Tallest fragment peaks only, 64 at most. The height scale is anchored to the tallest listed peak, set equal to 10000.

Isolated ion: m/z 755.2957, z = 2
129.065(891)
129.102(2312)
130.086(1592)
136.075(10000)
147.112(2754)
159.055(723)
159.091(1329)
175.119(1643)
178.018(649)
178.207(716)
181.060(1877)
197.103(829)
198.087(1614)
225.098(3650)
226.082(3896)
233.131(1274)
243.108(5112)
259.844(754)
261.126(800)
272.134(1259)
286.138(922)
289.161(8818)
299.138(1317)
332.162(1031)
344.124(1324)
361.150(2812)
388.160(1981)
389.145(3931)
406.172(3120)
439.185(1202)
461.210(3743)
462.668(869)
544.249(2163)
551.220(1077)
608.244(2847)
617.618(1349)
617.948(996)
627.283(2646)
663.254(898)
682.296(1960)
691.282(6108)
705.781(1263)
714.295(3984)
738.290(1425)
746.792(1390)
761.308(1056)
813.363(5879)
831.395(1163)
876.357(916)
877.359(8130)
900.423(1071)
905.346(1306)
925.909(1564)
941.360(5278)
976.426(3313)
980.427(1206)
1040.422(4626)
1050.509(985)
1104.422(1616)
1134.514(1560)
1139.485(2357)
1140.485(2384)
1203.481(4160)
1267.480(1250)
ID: QNYYWM[Oxidation]M[Oxidation]GDNR
Conf.: 99%
PTMs: oxidation on M6 and oxidation on M7
Error: -2.9 ppm
Intensity explained: 58%
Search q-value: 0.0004
Residues whose order the peaks leave open: Q1-N2, W5-M6, G8-D9
Peak annotations:
| m/z | ion |
|---|---|
| 175.119 | y1 |
| 289.161 | y2 |
| 461.210 | y4 |
| 608.244 | y5 |
| 941.360 | y7 |
| 1104.422 | y8 |
| 1267.480 | y9 |
| 243.108 | b2 |
| 406.172 | b3 |
| 272.134 | y2-NH3 |
| 544.249 | y5-CH4SO |
| 691.282 | y6-CH4SO |
| 877.359 | y7-CH4SO |
| 462.668 | y7-NH3²⁺ |
| 1040.422 | y8-CH4SO |
| 1203.481 | y9-CH4SO |
| 225.098 | b2-H2O |
| 226.082 | b2-NH3 |
| 388.160 | b3-H2O |
| 389.145 | b3-NH3 |
| 551.220 | b4-H2O |
| 738.290 | b5-NH3 |
| 136.075 | immonium Y |
| 159.091 | immonium W |

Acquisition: Species of origin: Flavobacterium johnsoniae UW101. Conditions of this sample: strain: UW101; extract: SDS-PAGE gel bands, trypsin digest. Proteolytic enzyme: trypsin. The mass spectrometer was Orbitrap Fusion Lumos.